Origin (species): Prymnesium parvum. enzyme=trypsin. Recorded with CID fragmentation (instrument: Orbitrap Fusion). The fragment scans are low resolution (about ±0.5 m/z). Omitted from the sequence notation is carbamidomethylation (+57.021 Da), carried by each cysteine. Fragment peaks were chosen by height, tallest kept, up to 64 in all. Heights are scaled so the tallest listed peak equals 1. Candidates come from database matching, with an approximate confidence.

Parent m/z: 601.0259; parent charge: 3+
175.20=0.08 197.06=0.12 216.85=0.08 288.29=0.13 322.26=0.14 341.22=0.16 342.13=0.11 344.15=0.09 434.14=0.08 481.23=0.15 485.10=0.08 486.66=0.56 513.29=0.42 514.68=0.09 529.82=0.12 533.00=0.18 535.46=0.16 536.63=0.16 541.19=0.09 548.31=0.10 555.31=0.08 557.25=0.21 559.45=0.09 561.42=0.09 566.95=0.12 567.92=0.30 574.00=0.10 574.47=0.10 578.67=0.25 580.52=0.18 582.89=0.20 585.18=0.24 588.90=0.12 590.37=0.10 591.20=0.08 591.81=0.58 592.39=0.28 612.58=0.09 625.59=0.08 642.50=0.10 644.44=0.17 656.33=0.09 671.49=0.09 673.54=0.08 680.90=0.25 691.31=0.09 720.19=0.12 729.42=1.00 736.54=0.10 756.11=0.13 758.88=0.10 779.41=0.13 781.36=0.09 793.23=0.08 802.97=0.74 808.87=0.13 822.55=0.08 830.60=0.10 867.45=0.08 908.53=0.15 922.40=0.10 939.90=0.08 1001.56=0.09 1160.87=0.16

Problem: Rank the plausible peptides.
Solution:
#1 VPFPPEVAPLLKPQLR	99%

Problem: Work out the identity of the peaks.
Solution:
175.20	y1
288.29	y2
513.29	y4
867.45	y7
567.92	y10++
680.90	y12++
729.42	y13++
486.66	y13+++
802.97	y14++
197.06	b2
344.15	b3
1160.87	b11
736.54	y6-H2O

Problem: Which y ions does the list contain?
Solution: y1, y2, y4, y7, y10, y12, y13 and y14.

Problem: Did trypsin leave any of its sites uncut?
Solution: No, none.

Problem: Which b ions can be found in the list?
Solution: b2, b3 and b11.

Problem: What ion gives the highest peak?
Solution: You are looking at y13++ at m/z 729.42, which corresponds to the last 13 residues (PPEVAPLLKPQLR), charge 2+.